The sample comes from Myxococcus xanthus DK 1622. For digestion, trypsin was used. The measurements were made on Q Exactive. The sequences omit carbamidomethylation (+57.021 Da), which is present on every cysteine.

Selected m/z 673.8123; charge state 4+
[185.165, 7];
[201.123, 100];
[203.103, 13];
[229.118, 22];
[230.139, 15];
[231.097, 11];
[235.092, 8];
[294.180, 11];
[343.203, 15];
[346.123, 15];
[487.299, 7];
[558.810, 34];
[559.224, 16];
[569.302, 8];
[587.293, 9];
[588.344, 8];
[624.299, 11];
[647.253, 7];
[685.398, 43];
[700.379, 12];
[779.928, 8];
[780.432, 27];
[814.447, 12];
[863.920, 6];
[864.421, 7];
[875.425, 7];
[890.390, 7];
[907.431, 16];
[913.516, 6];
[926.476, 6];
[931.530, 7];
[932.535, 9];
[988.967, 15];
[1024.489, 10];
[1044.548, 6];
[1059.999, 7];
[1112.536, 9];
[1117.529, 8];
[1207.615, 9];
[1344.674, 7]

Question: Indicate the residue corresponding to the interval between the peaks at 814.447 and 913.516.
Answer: Gap: 99.069 | Match: valine (V) | Residue mass: 99.068

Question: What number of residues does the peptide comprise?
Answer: 24 residues long.

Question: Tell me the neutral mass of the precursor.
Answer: A neutral mass of 2691.220 Da follows from (m/z − 1.00728) × 4.

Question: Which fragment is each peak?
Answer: 487.299 (y(4)) | 588.344 (y(5) +T) | 685.398 (y(6) +P) | 343.203 (y(6)++) | 814.447 (y(7) +E) | 913.516 (y(8) +V) | 1044.548 (y(9) +M) | 1207.615 (y(10) +Y) | 1344.674 (y(11) +H) | 863.920 (y(15)++) | 907.431 (y(16)++ +S) | 988.967 (y(17)++ +Y) | 1024.489 (y(18)++ +A) | 1059.999 (y(19)++ +A) | 1117.529 (y(20)++ +D) | 229.118 (b(2) +DL) | 201.123 (a(2)) | 203.103 (int(TE-CO)) | 231.097 (int(TE)) | 346.123 (int(TED)) | 864.421 (y(15)++ isotope)

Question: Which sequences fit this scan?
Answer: DLTEDAAYSTSGHHYMVEPTLQAR
Match confidence: firm, 99%

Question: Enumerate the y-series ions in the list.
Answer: y4, y5, y6, y7, y8, y9, y10, y11, y15, y16, y17, y18, y19 and y20.